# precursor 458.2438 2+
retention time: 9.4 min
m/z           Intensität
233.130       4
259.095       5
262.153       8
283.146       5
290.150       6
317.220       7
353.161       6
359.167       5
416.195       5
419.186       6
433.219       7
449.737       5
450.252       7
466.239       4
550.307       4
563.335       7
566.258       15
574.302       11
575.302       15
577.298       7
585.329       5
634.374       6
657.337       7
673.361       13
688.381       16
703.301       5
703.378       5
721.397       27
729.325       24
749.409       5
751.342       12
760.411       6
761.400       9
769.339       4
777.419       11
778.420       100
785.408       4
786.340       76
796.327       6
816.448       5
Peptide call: HGSALFQR (99%)
PTMs: none
Chemical formula: C40H62N14O11
Calculated monoisotopic mass: 914.4722 Da
Share of listed intensity explained: 39%
Cleavages seen: 5 of 7
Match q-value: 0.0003
Protein match: Polyribonucleotide nucleotidyltransferase 1, mitochondrial (PNPT1, Q8TCS8)
Taxon: Homo sapiens
Measured neutral mass: 914.473 Da
Termini: one end was not made by the enzyme
What each peak is: 353.16: b4, 433.22: y3-NH3, 449.74: precursor-NH3++, 450.25: y3, 466.24: b5, 563.34: y4, 634.37: y5, 703.38: y6-H2O, 721.40: y6, 760.41: y7-H2O, 761.40: y7-NH3, 778.42: y7

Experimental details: The biological material was derived from Homo sapiens. Sample conditions: material: cerebral cortex; clinical group: chronic traumatic encephalopathy; extract: sarkosyl-insoluble fraction. Proteolytic enzyme: trypsin. The mass spectrometer was timsTOF Pro.